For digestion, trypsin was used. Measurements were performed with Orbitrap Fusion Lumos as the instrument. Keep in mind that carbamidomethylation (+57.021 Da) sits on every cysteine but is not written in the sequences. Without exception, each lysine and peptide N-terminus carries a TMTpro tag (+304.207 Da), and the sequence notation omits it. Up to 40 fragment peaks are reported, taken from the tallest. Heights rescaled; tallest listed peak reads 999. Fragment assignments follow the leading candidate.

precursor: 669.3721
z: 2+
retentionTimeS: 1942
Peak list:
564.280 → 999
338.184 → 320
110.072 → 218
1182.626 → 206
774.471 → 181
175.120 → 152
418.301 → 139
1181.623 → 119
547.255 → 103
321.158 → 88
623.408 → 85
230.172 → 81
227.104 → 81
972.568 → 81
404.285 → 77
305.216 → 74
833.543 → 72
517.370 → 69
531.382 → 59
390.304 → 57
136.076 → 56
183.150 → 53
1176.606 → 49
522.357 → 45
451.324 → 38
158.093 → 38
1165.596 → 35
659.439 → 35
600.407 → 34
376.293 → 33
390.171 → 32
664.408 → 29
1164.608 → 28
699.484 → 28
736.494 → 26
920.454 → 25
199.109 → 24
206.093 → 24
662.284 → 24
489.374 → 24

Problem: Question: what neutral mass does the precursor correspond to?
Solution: (m/z − 1.00728) × 2 = 1336.730 Da.

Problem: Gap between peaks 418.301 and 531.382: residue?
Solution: Peak-to-peak difference 113.081; matches leucine or isoleucine (L/I), residue mass 113.084.

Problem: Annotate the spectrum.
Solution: 175.120 -> y1; 338.184 -> y2; 564.280 -> y4; 920.454 -> y7; 418.301 -> b1; 531.382 -> b2; 659.439 -> b3; 774.471 -> b4; 158.093 -> y1-NH3; 321.158 -> y2-NH3; 547.255 -> y4-NH3; 662.284 -> y5-NH3; 390.304 -> a1; 199.109 -> PE-CO internal; 227.104 -> PE internal; 390.171 -> PEY internal; 136.076 -> Y immonium; 305.216 -> whole tag

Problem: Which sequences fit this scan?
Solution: IIQDPEYR
How sure: 90%
Runners-up: none in contention
Another precursor seems to contribute: VIM[Oxidation]VTGDHPITAK, 3+, precursor 669.39. Ions: 451.324 -> y1; 517.370 -> b2; 522.357 -> y2; 623.408 -> y3; 664.408 -> b3; 736.494 -> y4; 833.543 -> y5